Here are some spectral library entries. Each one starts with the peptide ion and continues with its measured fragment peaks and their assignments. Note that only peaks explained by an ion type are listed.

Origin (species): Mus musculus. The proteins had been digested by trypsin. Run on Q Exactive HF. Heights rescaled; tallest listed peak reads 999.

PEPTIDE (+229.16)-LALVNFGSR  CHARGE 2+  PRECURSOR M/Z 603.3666
112.09 65 imm. R-NH3
120.08 275 imm. F
157.13 39 internal AL-CO
158.09 137 y1-NH3+
175.12 236 y1+
185.13 70 internal AL
214.12 47 internal VN
230.17 999 whole tag
234.12 45 internal NF-CO
245.12 49 y2-NH3+
262.12 51 internal NF
302.15 64 y3-NH3+
315.26 157 a1+
319.17 29 y3+
343.25 255 b1+
386.30 35 a2+
414.29 282 b2+
449.21 63 y4-NH3+
466.24 46 y4+
499.38 41 a3+
527.38 401 b3+
563.26 67 y5-NH3+
580.28 37 y5+
626.44 176 b4+
679.35 56 y6+
740.49 191 b5+
792.44 64 y7+
845.47 35 y8-H2O+
863.47 170 y8+
P(correct): 99%

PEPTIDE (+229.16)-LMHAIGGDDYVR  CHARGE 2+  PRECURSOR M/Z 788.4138
110.07 197 imm. H
112.09 48 imm. R-NH3
136.08 113 imm. Y
158.09 102 y1-NH3+
175.12 430 y1+
209.10 50 internal HA
230.17 999 whole tag
269.11 56 internal MH
315.26 189 a1+
340.14 68 internal MHA
343.25 331 b1+
437.25 285 y3+
446.30 51 a2+
474.29 208 b2+
552.28 170 y4+
570.29 72 b9++
583.36 73 a3+
611.35 138 b3+
682.39 112 b4+
781.35 71 y7+
795.48 55 b5+
894.44 65 y8+
965.47 103 y9+
1102.52 69 y10+
1139.57 51 b9+
1233.57 44 y11+
P(correct): 99%

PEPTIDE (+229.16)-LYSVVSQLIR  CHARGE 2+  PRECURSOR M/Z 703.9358
101.07 50 imm. Q
136.08 163 imm. Y
158.09 54 y1-NH3+
175.12 212 y1+
230.17 999 whole tag
271.18 41 y2-NH3+
315.26 141 a1+
329.18 37 internal SQL
343.25 189 b1+
506.32 66 b2+
575.34 29 b3-H2O+
593.35 125 b3+
664.43 31 a4+
692.42 195 b4+
715.45 34 y6+
791.49 119 b5+
860.51 44 b6-H2O+
878.53 62 b6+
901.55 74 y8+
988.57 35 b7-H2O+
1006.58 52 b7+
1064.61 124 y9+
P(correct): 99%